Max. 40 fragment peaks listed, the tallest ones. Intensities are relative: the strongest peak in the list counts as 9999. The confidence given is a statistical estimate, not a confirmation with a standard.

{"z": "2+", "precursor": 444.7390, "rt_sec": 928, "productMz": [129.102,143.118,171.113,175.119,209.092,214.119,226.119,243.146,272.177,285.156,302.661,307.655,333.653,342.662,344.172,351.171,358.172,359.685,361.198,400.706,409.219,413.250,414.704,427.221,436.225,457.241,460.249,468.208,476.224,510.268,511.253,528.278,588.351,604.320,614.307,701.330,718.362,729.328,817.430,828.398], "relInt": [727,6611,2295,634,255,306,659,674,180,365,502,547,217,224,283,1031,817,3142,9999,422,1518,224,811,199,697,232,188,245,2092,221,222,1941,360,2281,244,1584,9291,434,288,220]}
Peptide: AVNKDWR (99%)
Calculated monoisotopic mass: 887.4613 Da | Precursor error: +2.4 ppm | Share of listed intensity explained: 90% | Cleavages seen: 6 of 6 | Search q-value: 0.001 | Protein's organism: Akkermansia muciniphila | Order not fixed by the main ion series: none
Fragment matches: 143.12 a2 | 171.11 b2 | 175.12 y1 | 214.12 int. VN | 243.15 int. NK | 285.16 b3 | 302.66 y4^2+ | 344.17 y2-17 | 351.17 y5-17^2+ | 358.17 int. NKD | 359.69 y5^2+ | 361.20 y2 | 400.71 y6-17^2+ | 409.22 y6^2+ | 413.25 b4 | 436.23 precursor-17^2+ | 457.24 int. VNKD | 476.22 y3 | 510.27 b5-18 | 511.25 b5-17 | 528.28 b5 | 604.32 y4 | 701.33 y5-17 | 718.36 y5 | 817.43 y6

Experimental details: The material is from Akkermansia muciniphila ATCC BAA-835. Sample details: strain: MucT (ATCC BAA-835); material: cells; medium: basal medium; treatment: vehicle control; time: 12 h. The protease used was trypsin. The instrument in this experiment was Orbitrap Exploris 480; ions were fragmented by HCD.